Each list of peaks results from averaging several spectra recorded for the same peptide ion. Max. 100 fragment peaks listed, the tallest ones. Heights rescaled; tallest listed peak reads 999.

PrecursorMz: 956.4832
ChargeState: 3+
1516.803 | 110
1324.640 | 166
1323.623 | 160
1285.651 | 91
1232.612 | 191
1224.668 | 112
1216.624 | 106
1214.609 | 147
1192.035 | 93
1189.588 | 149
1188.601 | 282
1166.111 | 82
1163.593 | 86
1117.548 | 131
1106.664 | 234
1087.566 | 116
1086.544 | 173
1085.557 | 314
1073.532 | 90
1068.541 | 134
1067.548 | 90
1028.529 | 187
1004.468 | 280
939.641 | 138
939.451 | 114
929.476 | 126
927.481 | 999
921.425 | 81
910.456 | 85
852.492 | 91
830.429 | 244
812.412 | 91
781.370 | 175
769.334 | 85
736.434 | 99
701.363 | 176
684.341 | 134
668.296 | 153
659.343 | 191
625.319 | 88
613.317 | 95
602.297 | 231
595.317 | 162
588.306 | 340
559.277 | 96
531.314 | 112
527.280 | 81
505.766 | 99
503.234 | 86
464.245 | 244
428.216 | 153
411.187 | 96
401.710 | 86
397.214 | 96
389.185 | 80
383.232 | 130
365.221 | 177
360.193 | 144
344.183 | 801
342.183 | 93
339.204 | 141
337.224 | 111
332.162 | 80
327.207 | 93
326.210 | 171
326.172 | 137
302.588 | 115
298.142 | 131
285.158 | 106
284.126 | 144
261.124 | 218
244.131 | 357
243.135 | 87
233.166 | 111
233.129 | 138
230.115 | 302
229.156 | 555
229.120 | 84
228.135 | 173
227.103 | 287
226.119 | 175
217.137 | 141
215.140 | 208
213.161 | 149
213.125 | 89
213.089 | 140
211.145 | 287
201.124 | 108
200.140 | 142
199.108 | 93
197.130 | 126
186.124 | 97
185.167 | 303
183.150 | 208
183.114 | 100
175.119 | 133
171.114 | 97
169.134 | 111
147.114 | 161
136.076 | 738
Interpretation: VIPYAGN[Deamidated]VVTSDIAYAFGTPPSDAEAIK
Reliability: highly likely
PTMs: deamidation on N7
Elemental formula: C131H199N29O43
Calculated monoisotopic mass: 2866.4277 Da
Bonds covered: 8 of 27
Stretches of unproven order: V1-I2, P3-A16, P21-D23, A24-I27
Assigned peaks: 147.114: y1, 531.314: y5, 830.429: y8, 927.481: y9, 464.245: y9++, 1028.529: y10, 1085.557: y11, 1232.612: y12, 213.161: b2, 812.412: y8-H2O, 910.456: y9-NH3, 505.766: y10-H2O++, 1067.548: y11-H2O, 1214.609: y12-H2O, 1285.651: y13-H2O, 1189.588: y24-NH3++, 185.167: a2, 332.162: internal PYA, 389.185: internal PYAG, 136.076: imm. Y, 1086.544: y11 isotope

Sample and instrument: Taxon: Escherichia coli. The method of fragmentation was HCD.